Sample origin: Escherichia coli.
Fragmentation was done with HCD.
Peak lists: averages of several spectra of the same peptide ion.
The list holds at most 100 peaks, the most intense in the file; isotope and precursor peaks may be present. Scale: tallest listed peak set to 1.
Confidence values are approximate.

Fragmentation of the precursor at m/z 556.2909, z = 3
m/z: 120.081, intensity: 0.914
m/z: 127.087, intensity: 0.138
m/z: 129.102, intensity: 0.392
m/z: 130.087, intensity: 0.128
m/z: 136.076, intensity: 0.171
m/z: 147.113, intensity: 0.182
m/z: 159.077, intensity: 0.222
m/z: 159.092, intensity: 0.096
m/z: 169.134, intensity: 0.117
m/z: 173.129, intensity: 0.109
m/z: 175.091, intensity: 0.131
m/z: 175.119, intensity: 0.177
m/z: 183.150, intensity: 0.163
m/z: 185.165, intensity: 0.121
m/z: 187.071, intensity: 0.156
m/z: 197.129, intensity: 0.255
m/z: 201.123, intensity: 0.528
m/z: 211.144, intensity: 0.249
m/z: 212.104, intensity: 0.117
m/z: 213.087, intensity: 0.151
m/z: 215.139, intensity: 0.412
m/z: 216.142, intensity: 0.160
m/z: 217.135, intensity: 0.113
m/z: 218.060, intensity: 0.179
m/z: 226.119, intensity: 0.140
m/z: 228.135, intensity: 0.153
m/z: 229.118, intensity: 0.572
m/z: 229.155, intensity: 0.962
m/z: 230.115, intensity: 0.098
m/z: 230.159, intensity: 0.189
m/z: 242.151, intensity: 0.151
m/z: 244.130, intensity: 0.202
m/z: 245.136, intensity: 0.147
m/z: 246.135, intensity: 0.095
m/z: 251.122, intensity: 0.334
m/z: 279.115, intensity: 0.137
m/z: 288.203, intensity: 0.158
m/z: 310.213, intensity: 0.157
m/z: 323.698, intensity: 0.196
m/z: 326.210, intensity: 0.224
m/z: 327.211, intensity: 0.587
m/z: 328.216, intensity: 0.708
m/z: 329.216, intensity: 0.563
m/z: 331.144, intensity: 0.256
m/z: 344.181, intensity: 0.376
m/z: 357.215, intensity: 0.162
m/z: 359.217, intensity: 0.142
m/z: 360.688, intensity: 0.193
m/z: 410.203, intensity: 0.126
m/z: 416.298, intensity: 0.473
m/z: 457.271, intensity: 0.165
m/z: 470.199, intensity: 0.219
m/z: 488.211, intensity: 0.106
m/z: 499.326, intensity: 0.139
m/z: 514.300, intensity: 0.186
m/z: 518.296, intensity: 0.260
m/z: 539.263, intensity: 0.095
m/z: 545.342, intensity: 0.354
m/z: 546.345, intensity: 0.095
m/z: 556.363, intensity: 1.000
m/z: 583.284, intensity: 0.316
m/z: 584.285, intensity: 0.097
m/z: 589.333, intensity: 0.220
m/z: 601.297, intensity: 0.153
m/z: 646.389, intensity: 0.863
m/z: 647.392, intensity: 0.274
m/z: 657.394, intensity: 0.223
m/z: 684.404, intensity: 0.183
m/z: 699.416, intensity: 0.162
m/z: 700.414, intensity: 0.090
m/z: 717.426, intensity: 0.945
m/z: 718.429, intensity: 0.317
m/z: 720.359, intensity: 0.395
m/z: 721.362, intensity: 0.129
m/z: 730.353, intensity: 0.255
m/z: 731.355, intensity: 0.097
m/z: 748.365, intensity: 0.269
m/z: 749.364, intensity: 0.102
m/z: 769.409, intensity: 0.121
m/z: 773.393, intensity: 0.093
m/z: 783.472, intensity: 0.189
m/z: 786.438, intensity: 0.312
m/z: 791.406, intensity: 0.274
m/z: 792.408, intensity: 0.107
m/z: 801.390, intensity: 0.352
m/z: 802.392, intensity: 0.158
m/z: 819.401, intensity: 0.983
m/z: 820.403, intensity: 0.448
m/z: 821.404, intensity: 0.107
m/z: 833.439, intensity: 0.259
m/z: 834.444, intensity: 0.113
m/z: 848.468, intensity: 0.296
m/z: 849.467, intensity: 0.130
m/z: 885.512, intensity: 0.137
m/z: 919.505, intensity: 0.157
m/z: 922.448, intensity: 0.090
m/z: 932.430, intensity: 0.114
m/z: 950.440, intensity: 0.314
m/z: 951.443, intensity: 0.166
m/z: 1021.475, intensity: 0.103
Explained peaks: 147.113 = y1 +K, 416.298 = y3 +LR, 545.342 = y4 +E, 646.389 = y5 +T, 323.698 = y5^2, 717.426 = y6 +A, 359.217 = y6^2, 848.468 = y7 +M, 919.505 = y8 +A, 769.409 = y13^2, 488.211 = b4, 601.297 = b5 +L, 748.365 = b6 +F, 819.401 = b7 +A, 410.203 = b7^2, 950.440 = b8 +M, 1021.475 = b9 +A, 129.102 = y1-H2O, 130.087 = y1-NH3, 699.416 = y6-H2O, 470.199 = b4-H2O, 583.284 = b5-H2O, 730.353 = b6-H2O, 801.390 = b7-H2O, 932.430 = b8-H2O, 720.359 = a6, 791.406 = a7, 922.448 = a8, 344.181 = int. TEL, 120.081 = immonium F, 546.345 = y4+i, 584.285 = b5-H2O+i, 647.392 = y5+i, 700.414 = y6-H2O+i, 718.429 = y6+i, 721.362 = a6+i, 731.355 = b6-H2O+i, 749.364 = b6+i, 792.408 = a7+i, 802.392 = b7-H2O+i, 820.403 = b7+i, 821.404 = b7+2i, 849.467 = y7+i, 951.443 = b8+i
Potential peptides: {"ESDRLFAMATELRK": "99%"}
Mods: none; Bonds covered: 10 of 13; Order not shown by the fragments: S2-R4, L12-R13